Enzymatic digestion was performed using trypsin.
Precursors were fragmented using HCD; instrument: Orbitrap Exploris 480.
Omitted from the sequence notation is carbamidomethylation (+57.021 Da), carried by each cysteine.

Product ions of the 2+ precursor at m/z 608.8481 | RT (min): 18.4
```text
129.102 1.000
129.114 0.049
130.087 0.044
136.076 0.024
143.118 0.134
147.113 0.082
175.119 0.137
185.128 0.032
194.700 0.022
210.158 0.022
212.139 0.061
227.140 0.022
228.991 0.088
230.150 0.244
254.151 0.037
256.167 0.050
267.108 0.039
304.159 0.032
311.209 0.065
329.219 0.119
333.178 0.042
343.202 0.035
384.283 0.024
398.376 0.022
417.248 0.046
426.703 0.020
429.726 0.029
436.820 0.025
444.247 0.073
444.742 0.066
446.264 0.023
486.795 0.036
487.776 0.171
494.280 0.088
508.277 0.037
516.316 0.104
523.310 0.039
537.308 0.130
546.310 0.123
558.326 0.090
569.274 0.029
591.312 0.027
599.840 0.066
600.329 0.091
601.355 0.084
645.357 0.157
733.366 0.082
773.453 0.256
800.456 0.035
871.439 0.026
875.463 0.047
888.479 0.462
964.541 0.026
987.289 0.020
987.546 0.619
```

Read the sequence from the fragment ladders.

The precursor appears at m/z 608.8481 with charge 2+; its neutral mass is 1215.682 Da.

Here is the y series, read from the C-terminus and starting from water plus a proton (19.018):
y1 175.119: +156.101 = R
y2 304.159: +129.040 = E
y3 417.248: +113.089 = L/I
y4 516.316: +99.068 = V
y5 645.357: +129.041 = E
y6 773.453: +128.096 = K
y7 888.479: +115.026 = D
y8 987.546: +99.067 = V
Between the last y ion and the whole peptide (MH+): 229.14 = a gap that may be K + T (this step gives no order)

Stepping through the b ions from the N-terminus, beginning from a proton (1.007):
b2 230.150: +229.143 = a gap that may be K + T (this step gives no order)
b3 329.219: +99.069 = V
b4 444.247: +115.028 = D
b ion 800.456: +356.209 = a gap of unknown composition
From the final b ion to the full peptide (MH+, water subtracted): 398.22 = a gap of unknown composition

Together the steps give {229.143}VDKEVLER, with each open stretch written as its mass. Leu and Ile weigh the same, so both are written L.

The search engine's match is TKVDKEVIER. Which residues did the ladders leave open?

The gap of 229.143 is TK, calculated 229.143.
Whole peptide: calculated 1215.682 Da, measured 1215.682.

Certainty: firm
Fragment matches: 987.55 y8, 888.48 y7, 773.45 y6, 230.15 b2, 645.36 y5, 175.12 y1, 329.22 b3, 516.32 y4, 600.33 parent-NH3^2, 558.33 y9^2, 494.28 y8^2, 444.25 b4, 599.84 parent-H2O^2, 444.74 y7^2, 311.21 b3-H2O, 212.14 b2-H2O, 129.11 imm R, 417.25 y3, 800.46 b7, 304.16 y2